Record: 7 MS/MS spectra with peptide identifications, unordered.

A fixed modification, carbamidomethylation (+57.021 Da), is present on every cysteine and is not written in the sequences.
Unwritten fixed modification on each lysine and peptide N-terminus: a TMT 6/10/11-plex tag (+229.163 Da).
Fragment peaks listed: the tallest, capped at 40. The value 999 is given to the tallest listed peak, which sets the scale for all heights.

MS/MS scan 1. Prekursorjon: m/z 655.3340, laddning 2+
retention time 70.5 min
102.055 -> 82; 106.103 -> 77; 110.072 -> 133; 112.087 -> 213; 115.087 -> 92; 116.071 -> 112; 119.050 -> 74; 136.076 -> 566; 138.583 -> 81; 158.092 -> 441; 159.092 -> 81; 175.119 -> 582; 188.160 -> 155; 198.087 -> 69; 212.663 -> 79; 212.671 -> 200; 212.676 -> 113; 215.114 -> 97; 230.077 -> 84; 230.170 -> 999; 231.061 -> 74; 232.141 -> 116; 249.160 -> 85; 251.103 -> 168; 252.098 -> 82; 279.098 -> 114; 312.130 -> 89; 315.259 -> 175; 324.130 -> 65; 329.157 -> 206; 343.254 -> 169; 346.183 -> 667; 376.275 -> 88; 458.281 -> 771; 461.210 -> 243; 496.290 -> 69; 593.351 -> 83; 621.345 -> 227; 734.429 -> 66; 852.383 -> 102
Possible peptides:
1. LDYIDDNGR (prob. 0.99)
Modifications: only the fixed ones; Share of listed intensity explained: 77%; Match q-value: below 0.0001; Precursor neutral mass: 1308.653 Da
Fragment matches:
102.055 -> 82 [unknown]; 106.103 -> 77 [unknown]; 110.072 -> 133 [unknown]; 112.087 -> 213 [immonium R-NH3]; 115.087 -> 92 [unknown]; 116.071 -> 112 [unknown]; 119.050 -> 74 [unknown]; 136.076 -> 566 [immonium Y]; 138.583 -> 81 [unknown]; 158.092 -> 441 [y1-NH3]; 159.092 -> 81 [unknown]; 175.119 -> 582 [y1]; 188.160 -> 155 [unknown]; 198.087 -> 69 [unknown]; 212.663 -> 79 [unknown]; 212.671 -> 200 [unknown]; 212.676 -> 113 [unknown]; 215.114 -> 97 [y2-NH3]; 230.077 -> 84 [internal DN]; 230.170 -> 999 [intact tag]; 231.061 -> 74 [internal DD]; 232.141 -> 116 [y2]; 249.160 -> 85 [unknown]; 251.103 -> 168 [internal DY-CO]; 252.098 -> 82 [unknown]; 279.098 -> 114 [internal DY]; 312.130 -> 89 [unknown]; 315.259 -> 175 [a1]; 324.130 -> 65 [unknown]; 329.157 -> 206 [y3-NH3]; 343.254 -> 169 [b1]; 346.183 -> 667 [y3]; 376.275 -> 88 [unknown]; 458.281 -> 771 [b2]; 461.210 -> 243 [y4]; 496.290 -> 69 [unknown]; 593.351 -> 83 [a3]; 621.345 -> 227 [b3]; 734.429 -> 66 [b4]; 852.383 -> 102 [y7]

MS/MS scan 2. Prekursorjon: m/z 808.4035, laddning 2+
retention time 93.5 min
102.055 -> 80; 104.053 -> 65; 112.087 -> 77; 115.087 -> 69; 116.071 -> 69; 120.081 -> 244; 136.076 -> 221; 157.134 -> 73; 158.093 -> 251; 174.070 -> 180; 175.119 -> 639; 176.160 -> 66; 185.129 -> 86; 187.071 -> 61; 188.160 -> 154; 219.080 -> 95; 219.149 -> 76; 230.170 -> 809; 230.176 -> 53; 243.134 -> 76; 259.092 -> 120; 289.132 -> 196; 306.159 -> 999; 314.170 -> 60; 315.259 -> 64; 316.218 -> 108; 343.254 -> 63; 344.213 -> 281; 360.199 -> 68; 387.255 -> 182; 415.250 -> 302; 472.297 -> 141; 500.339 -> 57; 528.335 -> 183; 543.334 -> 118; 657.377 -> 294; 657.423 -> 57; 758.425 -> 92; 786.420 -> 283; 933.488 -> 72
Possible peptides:
1. NALEEFVYDMR (prob. 0.99)
Modifications: only the fixed ones; Share of listed intensity explained: 81%; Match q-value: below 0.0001; Source protein: Hsc70Cb, isoform G (Hsp110, M9MSL3); Taxon: Drosophila melanogaster; Precursor neutral mass: 1614.792 Da
Fragment matches:
102.055 -> 80 [immonium E]; 104.053 -> 65 [immonium M]; 112.087 -> 77 [immonium R-NH3]; 115.087 -> 69 [unknown]; 116.071 -> 69 [unknown]; 120.081 -> 244 [immonium F]; 136.076 -> 221 [immonium Y]; 157.134 -> 73 [internal AL-CO]; 158.093 -> 251 [y1-NH3]; 174.070 -> 180 [unknown]; 175.119 -> 639 [y1]; 176.160 -> 66 [unknown]; 185.129 -> 86 [internal AL]; 187.071 -> 61 [unknown]; 188.160 -> 154 [unknown]; 219.080 -> 95 [unknown]; 219.149 -> 76 [unknown]; 230.170 -> 809 [intact tag]; 230.176 -> 53 [unknown]; 243.134 -> 76 [internal LE]; 259.092 -> 120 [internal EE]; 289.132 -> 196 [y2-NH3]; 306.159 -> 999 [y2]; 314.170 -> 60 [internal ALE]; 315.259 -> 64 [unknown]; 316.218 -> 108 [a1]; 343.254 -> 63 [unknown]; 344.213 -> 281 [b1]; 360.199 -> 68 [unknown]; 387.255 -> 182 [a2]; 415.250 -> 302 [b2]; 472.297 -> 141 [unknown]; 500.339 -> 57 [a3]; 528.335 -> 183 [b3]; 543.334 -> 118 [unknown]; 657.377 -> 294 [b4]; 657.423 -> 57 [unknown]; 758.425 -> 92 [a5]; 786.420 -> 283 [b5]; 933.488 -> 72 [b6]

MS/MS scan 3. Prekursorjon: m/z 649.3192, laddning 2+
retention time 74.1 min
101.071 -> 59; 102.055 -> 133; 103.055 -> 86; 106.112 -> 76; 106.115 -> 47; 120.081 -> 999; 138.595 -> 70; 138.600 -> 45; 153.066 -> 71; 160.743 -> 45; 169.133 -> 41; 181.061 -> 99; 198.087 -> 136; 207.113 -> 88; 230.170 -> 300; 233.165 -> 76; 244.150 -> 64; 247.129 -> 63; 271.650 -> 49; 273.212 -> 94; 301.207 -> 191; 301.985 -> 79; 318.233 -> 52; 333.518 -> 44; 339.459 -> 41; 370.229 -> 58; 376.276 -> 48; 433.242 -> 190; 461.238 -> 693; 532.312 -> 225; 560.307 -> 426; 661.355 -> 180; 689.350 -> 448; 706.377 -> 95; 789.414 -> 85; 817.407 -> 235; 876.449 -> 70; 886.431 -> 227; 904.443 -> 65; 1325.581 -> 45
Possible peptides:
1. ACVEQSFID (prob. 0.99)
Modifications: only the fixed ones; Share of listed intensity explained: 76%; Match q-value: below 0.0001; Precursor neutral mass: 1296.624 Da
Fragment matches:
101.071 -> 59 [immonium Q]; 102.055 -> 133 [immonium E]; 103.055 -> 86 [unknown]; 106.112 -> 76 [unknown]; 106.115 -> 47 [unknown]; 120.081 -> 999 [immonium F]; 138.595 -> 70 [unknown]; 138.600 -> 45 [unknown]; 153.066 -> 71 [unknown]; 160.743 -> 45 [unknown]; 169.133 -> 41 [unknown]; 181.061 -> 99 [unknown]; 198.087 -> 136 [unknown]; 207.113 -> 88 [unknown]; 230.170 -> 300 [intact tag]; 233.165 -> 76 [unknown]; 244.150 -> 64 [unknown]; 247.129 -> 63 [y2]; 271.650 -> 49 [unknown]; 273.212 -> 94 [a1]; 301.207 -> 191 [b1]; 301.985 -> 79 [unknown]; 318.233 -> 52 [unknown]; 333.518 -> 44 [unknown]; 339.459 -> 41 [unknown]; 370.229 -> 58 [unknown]; 376.276 -> 48 [unknown]; 433.242 -> 190 [a2]; 461.238 -> 693 [b2]; 532.312 -> 225 [a3]; 560.307 -> 426 [b3]; 661.355 -> 180 [a4]; 689.350 -> 448 [b4]; 706.377 -> 95 [unknown]; 789.414 -> 85 [a5]; 817.407 -> 235 [b5]; 876.449 -> 70 [a6]; 886.431 -> 227 [b6-H2O]; 904.443 -> 65 [b6]; 1325.581 -> 45 [unknown]

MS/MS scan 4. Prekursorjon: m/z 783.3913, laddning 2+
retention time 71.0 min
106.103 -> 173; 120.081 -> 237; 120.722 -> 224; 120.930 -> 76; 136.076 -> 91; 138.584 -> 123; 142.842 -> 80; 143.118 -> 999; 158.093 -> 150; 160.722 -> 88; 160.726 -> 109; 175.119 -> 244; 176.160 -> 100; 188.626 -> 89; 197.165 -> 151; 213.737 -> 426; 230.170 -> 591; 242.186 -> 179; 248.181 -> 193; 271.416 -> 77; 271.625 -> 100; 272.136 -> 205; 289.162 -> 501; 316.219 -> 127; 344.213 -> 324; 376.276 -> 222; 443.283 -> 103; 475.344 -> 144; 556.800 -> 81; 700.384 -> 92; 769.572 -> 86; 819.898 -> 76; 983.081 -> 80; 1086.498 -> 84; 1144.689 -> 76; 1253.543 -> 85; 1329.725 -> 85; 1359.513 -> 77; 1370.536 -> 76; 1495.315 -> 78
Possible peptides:
1. NVEAGFSLDDNR (prob. 0.90)
Modifications: only the fixed ones; Share of listed intensity explained: 36%; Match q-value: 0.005; Source protein: Claspin (Claspin, Q8IRB5); Taxon: Drosophila melanogaster; Precursor neutral mass: 1564.768 Da
Fragment matches:
106.103 -> 173 [unknown]; 120.081 -> 237 [immonium F]; 120.722 -> 224 [unknown]; 120.930 -> 76 [unknown]; 136.076 -> 91 [unknown]; 138.584 -> 123 [unknown]; 142.842 -> 80 [unknown]; 143.118 -> 999 [unknown]; 158.093 -> 150 [y1-NH3]; 160.722 -> 88 [unknown]; 160.726 -> 109 [unknown]; 175.119 -> 244 [y1]; 176.160 -> 100 [unknown]; 188.626 -> 89 [unknown]; 197.165 -> 151 [unknown]; 213.737 -> 426 [unknown]; 230.170 -> 591 [intact tag]; 242.186 -> 179 [unknown]; 248.181 -> 193 [unknown]; 271.416 -> 77 [unknown]; 271.625 -> 100 [unknown]; 272.136 -> 205 [y2-NH3]; 289.162 -> 501 [y2]; 316.219 -> 127 [a1]; 344.213 -> 324 [b1]; 376.276 -> 222 [unknown]; 443.283 -> 103 [b2]; 475.344 -> 144 [unknown]; 556.800 -> 81 [unknown]; 700.384 -> 92 [b5]; 769.572 -> 86 [unknown]; 819.898 -> 76 [unknown]; 983.081 -> 80 [unknown]; 1086.498 -> 84 [unknown]; 1144.689 -> 76 [unknown]; 1253.543 -> 85 [unknown]; 1329.725 -> 85 [unknown]; 1359.513 -> 77 [unknown]; 1370.536 -> 76 [unknown]; 1495.315 -> 78 [unknown]

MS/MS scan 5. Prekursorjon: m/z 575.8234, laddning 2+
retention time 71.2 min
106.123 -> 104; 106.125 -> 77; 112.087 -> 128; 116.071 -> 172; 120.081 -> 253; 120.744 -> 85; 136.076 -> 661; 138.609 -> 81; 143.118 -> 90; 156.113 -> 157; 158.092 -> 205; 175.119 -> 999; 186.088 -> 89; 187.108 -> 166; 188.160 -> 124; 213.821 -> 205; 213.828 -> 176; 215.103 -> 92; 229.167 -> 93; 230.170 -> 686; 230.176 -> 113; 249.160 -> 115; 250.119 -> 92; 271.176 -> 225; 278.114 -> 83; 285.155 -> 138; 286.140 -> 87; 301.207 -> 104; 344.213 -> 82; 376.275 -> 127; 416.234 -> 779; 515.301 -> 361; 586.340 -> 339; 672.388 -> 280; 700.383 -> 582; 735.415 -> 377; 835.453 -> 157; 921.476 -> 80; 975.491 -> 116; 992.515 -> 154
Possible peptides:
1. ADVANYLR (prob. 0.99)
Modifications: only the fixed ones; Share of listed intensity explained: 72%; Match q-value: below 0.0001; Source protein: Serine/threonine-protein kinase ATM (tefu, Q5EAK6); Taxon: Drosophila melanogaster; Precursor neutral mass: 1149.632 Da
Fragment matches:
106.123 -> 104 [unknown]; 106.125 -> 77 [unknown]; 112.087 -> 128 [immonium R-NH3]; 116.071 -> 172 [unknown]; 120.081 -> 253 [unknown]; 120.744 -> 85 [unknown]; 136.076 -> 661 [immonium Y]; 138.609 -> 81 [unknown]; 143.118 -> 90 [unknown]; 156.113 -> 157 [unknown]; 158.092 -> 205 [y1-NH3]; 175.119 -> 999 [y1]; 186.088 -> 89 [internal AN]; 187.108 -> 166 [internal DV-CO]; 188.160 -> 124 [unknown]; 213.821 -> 205 [unknown]; 213.828 -> 176 [unknown]; 215.103 -> 92 [internal DV]; 229.167 -> 93 [unknown]; 230.170 -> 686 [intact tag]; 230.176 -> 113 [unknown]; 249.160 -> 115 [unknown]; 250.119 -> 92 [internal NY-CO]; 271.176 -> 225 [y2-NH3]; 278.114 -> 83 [internal NY]; 285.155 -> 138 [internal VAN]; 286.140 -> 87 [internal DVA]; 301.207 -> 104 [b1]; 344.213 -> 82 [unknown]; 376.275 -> 127 [unknown]; 416.234 -> 779 [b2]; 515.301 -> 361 [b3]; 586.340 -> 339 [b4]; 672.388 -> 280 [a5]; 700.383 -> 582 [b5]; 735.415 -> 377 [y6]; 835.453 -> 157 [unknown]; 921.476 -> 80 [unknown]; 975.491 -> 116 [unknown]; 992.515 -> 154 [unknown]

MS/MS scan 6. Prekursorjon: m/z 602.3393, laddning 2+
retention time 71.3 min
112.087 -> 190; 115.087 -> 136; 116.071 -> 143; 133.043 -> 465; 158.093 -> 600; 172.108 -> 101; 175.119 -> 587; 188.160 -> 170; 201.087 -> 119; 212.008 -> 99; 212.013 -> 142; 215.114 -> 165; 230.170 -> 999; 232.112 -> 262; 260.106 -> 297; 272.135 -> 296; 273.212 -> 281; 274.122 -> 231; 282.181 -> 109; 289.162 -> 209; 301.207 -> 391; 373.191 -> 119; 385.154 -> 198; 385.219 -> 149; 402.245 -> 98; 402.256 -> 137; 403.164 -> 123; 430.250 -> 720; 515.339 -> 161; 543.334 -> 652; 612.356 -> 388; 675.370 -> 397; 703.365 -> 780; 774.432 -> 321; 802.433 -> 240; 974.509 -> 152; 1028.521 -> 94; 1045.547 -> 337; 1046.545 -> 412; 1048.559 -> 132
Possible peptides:
1. AELCVLGGR (prob. 0.99)
Modifications: only the fixed ones; Share of listed intensity explained: 78%; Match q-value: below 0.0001; Source protein: LD45244p (Tbcb, Q7K1S6); Taxon: Drosophila melanogaster; Precursor neutral mass: 1202.664 Da
Fragment matches:
112.087 -> 190 [immonium R-NH3]; 115.087 -> 136 [unknown]; 116.071 -> 143 [unknown]; 133.043 -> 465 [immonium C(cam)]; 158.093 -> 600 [y1-NH3]; 172.108 -> 101 [unknown]; 175.119 -> 587 [y1]; 188.160 -> 170 [unknown]; 201.087 -> 119 [unknown]; 212.008 -> 99 [unknown]; 212.013 -> 142 [unknown]; 215.114 -> 165 [y2-NH3]; 230.170 -> 999 [intact tag]; 232.112 -> 262 [internal CV-CO]; 260.106 -> 297 [internal CV]; 272.135 -> 296 [y3-NH3]; 273.212 -> 281 [a1]; 274.122 -> 231 [internal LC]; 282.181 -> 109 [unknown]; 289.162 -> 209 [y3]; 301.207 -> 391 [b1]; 373.191 -> 119 [internal LCV]; 385.154 -> 198 [internal ELC-H2O]; 385.219 -> 149 [y4-NH3]; 402.245 -> 98 [y4]; 402.256 -> 137 [a2]; 403.164 -> 123 [internal ELC]; 430.250 -> 720 [b2]; 515.339 -> 161 [a3]; 543.334 -> 652 [b3]; 612.356 -> 388 [unknown]; 675.370 -> 397 [a4]; 703.365 -> 780 [b4]; 774.432 -> 321 [y7]; 802.433 -> 240 [b5]; 974.509 -> 152 [unknown]; 1028.521 -> 94 [unknown]; 1045.547 -> 337 [unknown]; 1046.545 -> 412 [unknown]; 1048.559 -> 132 [unknown]

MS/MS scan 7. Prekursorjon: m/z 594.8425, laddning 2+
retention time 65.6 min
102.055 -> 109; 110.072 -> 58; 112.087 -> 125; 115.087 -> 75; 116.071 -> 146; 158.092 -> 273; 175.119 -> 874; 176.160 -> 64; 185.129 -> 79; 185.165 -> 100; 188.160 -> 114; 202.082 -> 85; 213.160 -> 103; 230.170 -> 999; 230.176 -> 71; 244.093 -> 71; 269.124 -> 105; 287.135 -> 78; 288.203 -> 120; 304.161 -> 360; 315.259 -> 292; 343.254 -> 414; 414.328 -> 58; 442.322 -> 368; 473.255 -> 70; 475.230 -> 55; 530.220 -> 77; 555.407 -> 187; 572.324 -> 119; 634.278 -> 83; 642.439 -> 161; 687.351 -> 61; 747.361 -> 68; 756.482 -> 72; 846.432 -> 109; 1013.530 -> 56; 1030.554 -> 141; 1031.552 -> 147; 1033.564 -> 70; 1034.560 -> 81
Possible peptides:
1. IVLSNEER (prob. 0.99)
Modifications: only the fixed ones; Share of listed intensity explained: 76%; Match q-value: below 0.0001; Source protein: GH08712p (Snr1, Q24090); Taxon: Drosophila melanogaster; Precursor neutral mass: 1187.670 Da
Fragment matches:
102.055 -> 109 [immonium E]; 110.072 -> 58 [unknown]; 112.087 -> 125 [immonium R-NH3]; 115.087 -> 75 [unknown]; 116.071 -> 146 [unknown]; 158.092 -> 273 [y1-NH3]; 175.119 -> 874 [y1]; 176.160 -> 64 [unknown]; 185.129 -> 79 [unknown]; 185.165 -> 100 [internal VL-CO]; 188.160 -> 114 [unknown]; 202.082 -> 85 [internal SN]; 213.160 -> 103 [internal VL]; 230.170 -> 999 [intact tag]; 230.176 -> 71 [unknown]; 244.093 -> 71 [internal NE]; 269.124 -> 105 [unknown]; 287.135 -> 78 [y2-NH3]; 288.203 -> 120 [unknown]; 304.161 -> 360 [y2]; 315.259 -> 292 [a1]; 343.254 -> 414 [b1]; 414.328 -> 58 [a2]; 442.322 -> 368 [b2]; 473.255 -> 70 [unknown]; 475.230 -> 55 [unknown]; 530.220 -> 77 [y4-NH3]; 555.407 -> 187 [b3]; 572.324 -> 119 [unknown]; 634.278 -> 83 [y5]; 642.439 -> 161 [b4]; 687.351 -> 61 [unknown]; 747.361 -> 68 [y6]; 756.482 -> 72 [b5]; 846.432 -> 109 [y7]; 1013.530 -> 56 [unknown]; 1030.554 -> 141 [unknown]; 1031.552 -> 147 [unknown]; 1033.564 -> 70 [unknown]; 1034.560 -> 81 [unknown]

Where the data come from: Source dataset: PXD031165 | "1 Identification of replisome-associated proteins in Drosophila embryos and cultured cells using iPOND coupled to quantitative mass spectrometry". The origin of the sample is Drosophila melanogaster. Conditions of this sample: material: whole embryos; time: 3-5 h after egg laying (post-MZT); extract: iPOND streptavidin pull-down of EdU-labelled nascent chromatin; multiplexed conditions: EdU pulse and thymidine chase replicates. Protease: trypsin. Fragmentation was done with HCD.